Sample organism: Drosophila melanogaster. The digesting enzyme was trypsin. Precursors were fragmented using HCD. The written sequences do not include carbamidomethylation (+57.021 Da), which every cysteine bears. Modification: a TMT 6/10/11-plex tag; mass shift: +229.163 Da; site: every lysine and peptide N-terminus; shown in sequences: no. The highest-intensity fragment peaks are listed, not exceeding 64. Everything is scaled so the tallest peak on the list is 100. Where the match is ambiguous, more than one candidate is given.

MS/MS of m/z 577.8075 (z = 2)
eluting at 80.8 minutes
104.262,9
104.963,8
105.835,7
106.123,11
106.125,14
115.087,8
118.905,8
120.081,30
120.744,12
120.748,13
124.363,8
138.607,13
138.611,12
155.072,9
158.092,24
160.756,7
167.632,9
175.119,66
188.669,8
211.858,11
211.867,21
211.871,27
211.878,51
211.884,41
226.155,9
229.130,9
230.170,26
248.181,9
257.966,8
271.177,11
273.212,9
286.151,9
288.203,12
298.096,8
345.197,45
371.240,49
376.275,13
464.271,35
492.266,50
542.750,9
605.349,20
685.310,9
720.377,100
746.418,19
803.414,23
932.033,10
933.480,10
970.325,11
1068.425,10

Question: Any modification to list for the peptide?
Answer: Yes, as follows: oxidation on M5.

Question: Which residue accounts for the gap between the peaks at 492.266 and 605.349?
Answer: The step is 113.083; leucine or isoleucine (L/I) has residue mass 113.084 and matches it.

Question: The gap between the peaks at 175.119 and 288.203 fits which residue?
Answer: The difference is 113.084, which corresponds to leucine or isoleucine (L/I), residue mass 113.084.

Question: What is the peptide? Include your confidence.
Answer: DFLDM[+15.9949]LR (firm)

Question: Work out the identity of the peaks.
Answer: [(720.38, "b4"), (175.12, "y1"), (492.27, "b2"), (371.24, "y3-CH4SO"), (345.20, "b1"), (464.27, "a2"), (120.08, "F immonium"), (230.17, "intact tag"), (158.09, "y1-NH3"), (803.41, "b5-CH4SO"), (605.35, "b3"), (746.42, "y6-CH4SO"), (288.20, "y2"), (271.18, "y2-NH3")]

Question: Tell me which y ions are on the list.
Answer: y1 and y2.